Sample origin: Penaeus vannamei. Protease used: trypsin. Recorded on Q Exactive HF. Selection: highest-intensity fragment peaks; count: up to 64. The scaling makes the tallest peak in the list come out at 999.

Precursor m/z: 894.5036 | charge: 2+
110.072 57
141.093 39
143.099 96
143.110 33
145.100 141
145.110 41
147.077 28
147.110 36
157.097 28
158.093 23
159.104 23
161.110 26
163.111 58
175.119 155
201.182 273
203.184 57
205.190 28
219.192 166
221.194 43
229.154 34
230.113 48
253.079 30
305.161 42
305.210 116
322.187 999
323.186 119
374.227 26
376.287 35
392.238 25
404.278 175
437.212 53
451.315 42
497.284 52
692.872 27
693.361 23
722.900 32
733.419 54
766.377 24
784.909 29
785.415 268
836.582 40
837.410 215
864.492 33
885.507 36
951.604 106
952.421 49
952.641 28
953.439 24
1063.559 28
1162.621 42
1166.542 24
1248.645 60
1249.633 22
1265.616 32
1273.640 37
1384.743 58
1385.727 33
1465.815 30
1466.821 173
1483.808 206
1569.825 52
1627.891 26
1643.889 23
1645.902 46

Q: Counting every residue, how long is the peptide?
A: 10 residues long.

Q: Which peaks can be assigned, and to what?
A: 158.093: y_1-NH3, 175.119: y_1, 305.161: y_2-NH3, 305.210: cleaved tag, 322.187: y_2, 376.287: a_1, 404.278: b_1, 437.212: y_3, 692.872: y_9++, 766.377: y_6, 836.582: b_2, 837.410: y_7, 885.507: p-H2O++, 951.604: b_3, 952.421: y_8, 1384.743: y_9, 1466.821: b_8

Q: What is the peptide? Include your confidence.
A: [iTRAQ8plex]-VK[iTRAQ8plex]DASIEDFR
Reliability: firm

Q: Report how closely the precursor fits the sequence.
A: Using the theoretical m/z of 894.5092, one obtains an error of -6.3 ppm.

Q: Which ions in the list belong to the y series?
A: y1, y2, y3, y6, y7, y8 and y9.